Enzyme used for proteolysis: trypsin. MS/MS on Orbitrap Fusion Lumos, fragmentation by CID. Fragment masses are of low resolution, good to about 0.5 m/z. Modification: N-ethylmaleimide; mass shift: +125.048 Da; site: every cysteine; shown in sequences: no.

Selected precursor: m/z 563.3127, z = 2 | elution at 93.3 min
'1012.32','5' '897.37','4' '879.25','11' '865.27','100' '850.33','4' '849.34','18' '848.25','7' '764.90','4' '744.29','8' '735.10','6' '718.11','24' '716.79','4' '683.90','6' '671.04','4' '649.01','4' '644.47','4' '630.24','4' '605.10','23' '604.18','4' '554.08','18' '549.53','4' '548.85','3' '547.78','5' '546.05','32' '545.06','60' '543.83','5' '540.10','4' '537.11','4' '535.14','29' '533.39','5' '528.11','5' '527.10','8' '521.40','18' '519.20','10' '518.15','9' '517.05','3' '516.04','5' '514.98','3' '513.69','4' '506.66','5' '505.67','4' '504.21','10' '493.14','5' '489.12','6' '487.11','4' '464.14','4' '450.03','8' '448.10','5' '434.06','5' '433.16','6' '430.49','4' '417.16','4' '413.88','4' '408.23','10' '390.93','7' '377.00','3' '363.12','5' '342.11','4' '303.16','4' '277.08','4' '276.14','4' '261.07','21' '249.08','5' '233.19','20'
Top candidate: LFFITLDEK [0.99]
Elemental formula: C55H84N10O15
Monoisotopic mass: 1124.6118 Da
Precursor error: -0.8 ppm
Share of listed intensity explained: 40%
Neutral mass: 1124.611 Da
Peak labels:
'1012.32','5'(y8) '897.37','4'(n/a) '879.25','11'(n/a) '865.27','100'(y7) '850.33','4'(n/a) '849.34','18'(n/a) '848.25','7'(y7-NH3) '764.90','4'(n/a) '744.29','8'(n/a) '735.10','6'(n/a) '718.11','24'(y6) '716.79','4'(n/a) '683.90','6'(n/a) '671.04','4'(n/a) '649.01','4'(n/a) '644.47','4'(n/a) '630.24','4'(n/a) '605.10','23'(y5) '604.18','4'(b5-H2O) '554.08','18'(parent-H2O(2+)) '549.53','4'(n/a) '548.85','3'(n/a) '547.78','5'(n/a) '546.05','32'(n/a) '545.06','60'(n/a) '543.83','5'(n/a) '540.10','4'(n/a) '537.11','4'(n/a) '535.14','29'(n/a) '533.39','5'(n/a) '528.11','5'(n/a) '527.10','8'(n/a) '521.40','18'(n/a) '519.20','10'(n/a) '518.15','9'(n/a) '517.05','3'(n/a) '516.04','5'(n/a) '514.98','3'(n/a) '513.69','4'(n/a) '506.66','5'(n/a) '505.67','4'(n/a) '504.21','10'(y4) '493.14','5'(n/a) '489.12','6'(n/a) '487.11','4'(y4-NH3) '464.14','4'(n/a) '450.03','8'(n/a) '448.10','5'(n/a) '434.06','5'(n/a) '433.16','6'(n/a) '430.49','4'(n/a) '417.16','4'(n/a) '413.88','4'(n/a) '408.23','10'(b3) '390.93','7'(y3) '377.00','3'(n/a) '363.12','5'(n/a) '342.11','4'(n/a) '303.16','4'(n/a) '277.08','4'(n/a) '276.14','4'(y2) '261.07','21'(b2) '249.08','5'(n/a) '233.19','20'(a2)